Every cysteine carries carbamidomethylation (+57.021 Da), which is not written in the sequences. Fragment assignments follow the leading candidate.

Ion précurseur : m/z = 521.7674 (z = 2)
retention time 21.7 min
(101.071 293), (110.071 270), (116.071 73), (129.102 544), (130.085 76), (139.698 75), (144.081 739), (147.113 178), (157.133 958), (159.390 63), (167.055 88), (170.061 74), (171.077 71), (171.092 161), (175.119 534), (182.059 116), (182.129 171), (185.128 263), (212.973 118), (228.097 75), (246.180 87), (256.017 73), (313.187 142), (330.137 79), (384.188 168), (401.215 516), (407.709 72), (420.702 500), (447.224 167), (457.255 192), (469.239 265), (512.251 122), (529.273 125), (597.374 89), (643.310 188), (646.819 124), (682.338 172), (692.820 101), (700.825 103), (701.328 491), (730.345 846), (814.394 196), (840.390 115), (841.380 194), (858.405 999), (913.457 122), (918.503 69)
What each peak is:
- y1, 175.119
- y3, 401.215
- y4, 529.273
- y5, 643.310
- y6, 730.345
- y7, 858.405
- b2, 185.128
- b3, 313.187
- y3-NH3, 384.188
- y4-NH3, 512.251
- y7-H2O, 840.390
- y7-NH3, 841.380
- y7-H2O 2+, 420.702
- a2, 157.133
- imm. Q, 101.071
Call: AIQSNQPER
Match probability: 0.99
PTMs: none
Cleavages seen: 6 of 8
Protein match: DnaJ homolog subfamily B member 12 (Dnajb12, Q9QYI4)
Location: 18-26
Protein's organism: Mus musculus
Order taken from the database: A1-I2, P7-E8

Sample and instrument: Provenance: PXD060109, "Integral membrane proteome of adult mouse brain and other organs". Organism of origin: Mus musculus. The sample: genotype: wild type; material: heart; extract: integral membrane fraction (carbonate-extracted); time: adult. Digestion of the proteins employed trypsin.